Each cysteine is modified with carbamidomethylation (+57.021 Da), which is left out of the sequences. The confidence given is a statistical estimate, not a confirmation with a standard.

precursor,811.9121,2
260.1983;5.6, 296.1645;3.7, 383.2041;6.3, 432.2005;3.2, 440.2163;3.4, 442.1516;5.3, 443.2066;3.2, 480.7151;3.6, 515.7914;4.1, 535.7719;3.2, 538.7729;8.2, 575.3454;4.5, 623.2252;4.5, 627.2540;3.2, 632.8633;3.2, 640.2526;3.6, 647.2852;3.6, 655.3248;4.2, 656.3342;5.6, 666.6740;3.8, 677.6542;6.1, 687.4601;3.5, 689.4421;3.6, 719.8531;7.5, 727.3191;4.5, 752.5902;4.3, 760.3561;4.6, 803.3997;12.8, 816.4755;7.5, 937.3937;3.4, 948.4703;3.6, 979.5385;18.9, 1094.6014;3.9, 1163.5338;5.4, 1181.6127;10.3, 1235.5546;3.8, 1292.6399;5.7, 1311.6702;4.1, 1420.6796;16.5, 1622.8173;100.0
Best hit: ALEESNYELEGKIK
Assignment confidence: very strong
PTMs: none | Elemental formula: C71H115N17O26 | Calculated monoisotopic mass: 1621.8199 Da | From protein: Keratin, type I cytoskeletal 10 (KRT10, P13645) | Protein's organism: Homo sapiens | Observed mass: 1621.810 Da | Order not fixed by the main ion series: A1-L2, S5-N6, E8-G11, I13-K14
Peak annotations: {"260.1983": "y2", "296.1645": "b3-H2O", "443.2066": "b4", "538.7729": "y9-NH3 2+", "627.2540": "b6-NH3", "655.3248": "y11 2+", "719.8531": "y12 2+", "803.3997": "precursor-NH3 2+", "816.4755": "y7", "979.5385": "y8", "1235.5546": "b11", "1292.6399": "y11-NH3", "1420.6796": "y12-H2O", "1622.8173": "precursor"}

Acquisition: Species: Bos taurus. Peptides were generated by digestion with trypsin. Note that the instrument was timsTOF Pro.